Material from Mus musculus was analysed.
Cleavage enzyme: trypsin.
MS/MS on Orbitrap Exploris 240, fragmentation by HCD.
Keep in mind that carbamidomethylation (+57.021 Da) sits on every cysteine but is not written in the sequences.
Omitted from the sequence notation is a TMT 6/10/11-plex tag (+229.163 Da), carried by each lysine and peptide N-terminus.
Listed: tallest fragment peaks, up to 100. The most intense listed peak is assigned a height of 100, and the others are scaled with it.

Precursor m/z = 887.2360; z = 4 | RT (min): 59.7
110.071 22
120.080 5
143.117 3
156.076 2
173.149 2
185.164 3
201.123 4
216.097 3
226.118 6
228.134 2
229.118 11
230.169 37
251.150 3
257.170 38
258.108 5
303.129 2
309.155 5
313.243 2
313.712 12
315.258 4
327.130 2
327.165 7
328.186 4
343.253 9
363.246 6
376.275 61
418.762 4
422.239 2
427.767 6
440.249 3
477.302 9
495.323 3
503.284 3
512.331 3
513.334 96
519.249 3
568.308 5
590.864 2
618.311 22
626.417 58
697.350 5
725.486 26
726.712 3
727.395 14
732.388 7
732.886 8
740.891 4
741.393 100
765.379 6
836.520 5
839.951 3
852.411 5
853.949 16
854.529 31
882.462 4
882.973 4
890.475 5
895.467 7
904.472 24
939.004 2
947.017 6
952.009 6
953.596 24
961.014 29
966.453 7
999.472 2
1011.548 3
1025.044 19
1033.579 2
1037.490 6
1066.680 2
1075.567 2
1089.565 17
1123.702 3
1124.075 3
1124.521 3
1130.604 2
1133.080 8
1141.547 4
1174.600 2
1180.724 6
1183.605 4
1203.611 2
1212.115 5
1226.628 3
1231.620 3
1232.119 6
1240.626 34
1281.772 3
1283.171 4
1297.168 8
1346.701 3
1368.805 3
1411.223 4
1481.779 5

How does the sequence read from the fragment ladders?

With m/z 887.2360 and charge 4+, the precursor has a neutral mass of 3544.915 Da.

y ions read from the C-terminal end; the starting point is water plus a proton (19.018):
y1 376.275: +357.257 = K(+229.16)
y2 513.334: +137.059 = H
y3 626.417: +113.083 = L/I
y4 725.486: +99.069 = V
y5 854.529: +129.043 = E
y6 953.596: +99.067 = V
y7 1066.680: +113.084 = L/I
y8 1123.702: +57.022 = G
y9 1180.724: +57.022 = G
y10 1281.772: +101.048 = T
y11 1368.805: +87.033 = S
Step from the final y ion to the whole peptide (MH+): 2177.12 = a stretch that the mass alone does not identify

Here is the b series, read from the N-terminus and starting from a proton (1.007):
b1 343.253: +342.246 = L/I with the terminal +229.16
b2 503.284: +160.031 = C(+57.02)
b3 618.311: +115.027 = D
b4 765.379: +147.068 = F
b5 852.411: +87.032 = S
b6 966.453: +114.042 = N
b7 1037.490: +71.037 = A
b8 1124.521: +87.031 = S
b9 1481.779: +357.258 = K(+229.16)

The complement of y 1368.805 lies 696.35 from b 1481.779: a stretch that the mass alone does not identify

Combined: LCDFSNASK[696.35 Da]STGGLVEVLHK. These steps give only the mass of each gap. I and L are not distinguished.

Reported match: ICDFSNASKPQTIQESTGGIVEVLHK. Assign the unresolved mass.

Gap 696.35 -> PQTIQE (696.344)
The whole peptide comes to 3544.917 Da, against 3544.915 measured.

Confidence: 0.99
Peak identities: 376.275: y1, 513.334: y2, 257.170: y2^2+, 626.417: y3, 313.712: y3^2+, 725.486: y4, 363.246: y4^2+, 854.529: y5, 427.767: y5^2+, 953.596: y6, 477.302: y6^2+, 1066.680: y7, 1123.702: y8, 1180.724: y9, 590.864: y9^2+, 1281.772: y10, 1368.805: y11, 343.253: b1, 503.284: b2, 618.311: b3, 765.379: b4, 852.411: b5, 966.453: b6, 1037.490: b7, 1124.521: b8, 1481.779: b9, 741.393: b9^2+, 853.949: b11^2+, 904.472: b12^2+, 961.014: b13^2+, 1025.044: b14^2+, 1089.565: b15^2+, 1133.080: b16^2+, 1183.605: b17^2+, 1212.115: b18^2+, 1240.626: b19^2+, 1297.168: b20^2+, 1346.701: b21^2+, 1411.223: b22^2+, 495.323: y2-H2O, 836.520: y5-H2O, 418.762: y5-H2O^2+, 732.388: b9-H2O^2+, 732.886: b9-NH3^2+, 895.467: b12-H2O^2+, 952.009: b13-H2O^2+, 1124.075: b16-H2O^2+, 1174.600: b17-H2O^2+, 1203.611: b18-NH3^2+, 1231.620: b19-H2O^2+, 1232.119: b19-NH3^2+, 315.258: a1, 882.973: p-NH3^4+, 201.123: internal VE-CO, 216.097: internal TGG, 226.118: internal PQ, 228.134: internal GGI, 229.118: internal VE, 251.150: internal LH, 258.108: internal QE, 303.129: internal STGG, 309.155: internal PQT-H2O, 327.165: internal PQT, 328.186: internal VEV, 440.249: internal PQTI, 568.308: internal PQTIQ, 697.350: internal PQTIQE, 110.071: immonium H, 120.080: immonium F, 230.169: tag ion